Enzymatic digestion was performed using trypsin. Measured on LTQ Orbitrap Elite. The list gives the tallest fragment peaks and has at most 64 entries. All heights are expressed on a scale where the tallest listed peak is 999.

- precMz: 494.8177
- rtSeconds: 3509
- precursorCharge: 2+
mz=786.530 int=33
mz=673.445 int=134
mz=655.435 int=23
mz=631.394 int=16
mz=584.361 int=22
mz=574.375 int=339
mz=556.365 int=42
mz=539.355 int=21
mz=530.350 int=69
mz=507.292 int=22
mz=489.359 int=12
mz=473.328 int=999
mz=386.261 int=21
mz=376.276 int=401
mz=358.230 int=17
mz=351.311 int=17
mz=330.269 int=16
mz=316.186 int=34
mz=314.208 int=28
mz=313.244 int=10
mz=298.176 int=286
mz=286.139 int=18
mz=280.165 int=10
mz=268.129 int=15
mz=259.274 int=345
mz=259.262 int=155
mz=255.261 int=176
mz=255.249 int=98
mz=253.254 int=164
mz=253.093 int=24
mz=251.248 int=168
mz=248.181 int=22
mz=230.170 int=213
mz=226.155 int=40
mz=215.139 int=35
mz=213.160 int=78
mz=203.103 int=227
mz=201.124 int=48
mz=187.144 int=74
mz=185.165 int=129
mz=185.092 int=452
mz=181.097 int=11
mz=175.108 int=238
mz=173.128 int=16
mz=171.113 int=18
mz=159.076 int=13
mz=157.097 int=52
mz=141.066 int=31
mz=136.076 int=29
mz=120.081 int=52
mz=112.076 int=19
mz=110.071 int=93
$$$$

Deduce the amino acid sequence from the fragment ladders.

The uncharged mass of the precursor at m/z 494.8177 (2+) is 987.621 Da.

Take water plus a proton (19.018) as the start and read the y series from the C-terminus:
y1 376.276: +357.258 = K(+229.16)
y2 473.328: +97.052 = P
y3 574.375: +101.047 = T
y4 673.445: +99.070 = V
y5 786.530: +113.085 = L/I
From the last y ion to the intact peptide (MH+): 202.10 = a gap consistent with T + T

The b series goes from the N-terminus, and its starting value is a proton (1.007):
b2 203.103: +202.096 = a mass that would fit A + M, or T + T
b3 316.186: +113.083 = L/I

These singly charged ions give only part of the sequence: <gap 202.096>LVTPK(tmt). Read L as L or I.

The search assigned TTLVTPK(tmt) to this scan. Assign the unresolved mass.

Gap 202.096 -> TT (202.095)
The whole peptide comes to 987.617 Da, against 987.621 measured.

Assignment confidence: almost certain, 98%
Matched peaks:
mz,ion
376.276,y1
473.328,y2
574.375,y3
673.445,y4
786.530,y5
203.103,b2
316.186,b3
556.365,y3-H2O
655.435,y4-H2O
185.092,b2-H2O
298.176,b3-H2O
175.108,a2
173.128,internal-VT-CO
185.165,internal-LV-CO
187.144,internal-TL-CO
201.124,internal-VT
213.160,internal-LV
215.139,internal-TL
314.208,internal-TLV
230.170,intact tag